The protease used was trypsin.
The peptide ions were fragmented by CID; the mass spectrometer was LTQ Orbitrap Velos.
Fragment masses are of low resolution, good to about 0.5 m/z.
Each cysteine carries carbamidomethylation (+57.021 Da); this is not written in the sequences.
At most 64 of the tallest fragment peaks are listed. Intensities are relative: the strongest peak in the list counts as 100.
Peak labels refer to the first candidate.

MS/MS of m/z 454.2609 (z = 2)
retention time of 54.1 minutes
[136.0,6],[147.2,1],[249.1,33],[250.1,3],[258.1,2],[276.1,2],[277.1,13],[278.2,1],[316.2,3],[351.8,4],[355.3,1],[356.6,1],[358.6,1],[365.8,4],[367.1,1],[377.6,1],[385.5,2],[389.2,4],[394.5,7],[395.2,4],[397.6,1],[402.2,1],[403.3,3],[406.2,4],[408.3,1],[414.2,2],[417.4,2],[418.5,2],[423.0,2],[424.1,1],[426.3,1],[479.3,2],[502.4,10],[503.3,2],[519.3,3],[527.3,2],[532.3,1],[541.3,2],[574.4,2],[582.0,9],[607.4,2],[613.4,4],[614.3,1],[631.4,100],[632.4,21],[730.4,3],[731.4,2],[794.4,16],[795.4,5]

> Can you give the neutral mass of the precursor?
Applying (m/z − 1.00728) × 2 yields 906.507 Da.

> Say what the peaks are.
389.2 → y3 +IEK
502.4 → y4 +I
631.4 → y5 +E
316.2 → y5++
794.4 → y6 +Y
277.1 → b2 +LY
406.2 → b3 +E
519.3 → b4 +I
632.4 → b5 +I
613.4 → y5-H2O
249.1 → a2
136.0 → imm Y
503.3 → y4 13C
795.4 → y6 13C

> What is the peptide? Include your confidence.
#1 LYEIIEK - 0.99

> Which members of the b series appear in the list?
b2, b3, b4 and b5.

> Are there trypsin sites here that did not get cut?
None were missed.

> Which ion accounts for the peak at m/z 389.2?
m/z 389.2 is identified as y3, representing the last 3 residues (IEK), charge 1+.